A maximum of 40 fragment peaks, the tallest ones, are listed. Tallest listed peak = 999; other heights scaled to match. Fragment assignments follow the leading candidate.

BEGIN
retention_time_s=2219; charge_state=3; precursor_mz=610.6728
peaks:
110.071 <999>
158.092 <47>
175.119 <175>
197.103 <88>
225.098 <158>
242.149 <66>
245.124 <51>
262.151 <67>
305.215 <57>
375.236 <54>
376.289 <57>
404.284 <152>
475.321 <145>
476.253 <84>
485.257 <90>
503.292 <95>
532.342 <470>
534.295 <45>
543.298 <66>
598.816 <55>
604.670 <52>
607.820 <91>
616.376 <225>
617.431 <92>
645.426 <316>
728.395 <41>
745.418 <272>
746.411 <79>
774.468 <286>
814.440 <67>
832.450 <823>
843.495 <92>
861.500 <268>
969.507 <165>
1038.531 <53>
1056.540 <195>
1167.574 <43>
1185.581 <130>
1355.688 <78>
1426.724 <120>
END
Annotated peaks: 175.12 -> y1 +R, 262.15 -> y2 +S, 375.24 -> y3 +I, 503.29 -> y4 +Q, 616.38 -> y5 +L, 745.42 -> y6 +E, 832.45 -> y7 +S, 969.51 -> y8 +H, 485.26 -> y8++, 1056.54 -> y9 +S, 1185.58 -> y10 +E, 1355.69 -> y12 +GI, 1426.72 -> y13 +A, 404.28 -> b1 +[TMTpro]-V, 475.32 -> b2 +A, 532.34 -> b3 +G, 645.43 -> b4 +I, 774.47 -> b5 +E, 861.50 -> b6 +S, 543.30 -> b8++ +HS, 607.82 -> b9++ +E, 728.40 -> b11++ +LQ, 158.09 -> y1-NH3, 245.12 -> y2-NH3, 814.44 -> y7-H2O, 476.25 -> y8-H2O++, 1038.53 -> y9-H2O, 1167.57 -> y10-H2O, 843.50 -> b6-H2O, 534.30 -> b8-H2O++, 598.82 -> b9-H2O++, 376.29 -> a1, 617.43 -> a4, 604.67 -> precursor-H2O+++, 197.10 -> int. SH-CO, 225.10 -> int. SH, 242.15 -> int. LQ, 110.07 -> immonium H, 305.22 -> cleaved tag
Rank 1: [TMTpro]-VAGIESHSELQISR
Estimated probability: 99%
PTMs: a TMTpro tag on the N-terminus
Calculated mass: 1828.9968 Da
Backbone bonds with an ion: 13 of 13
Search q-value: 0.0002
Protein: Nuclear mitotic apparatus protein 1 (NUMA1, Q14980)
Taxon: Homo sapiens
Observed mass: 1828.997 Da
Order taken from the database: none

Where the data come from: Sample organism: Homo sapiens. Sample details: material: cells. Enzyme used for proteolysis: trypsin. Fragmented using HCD.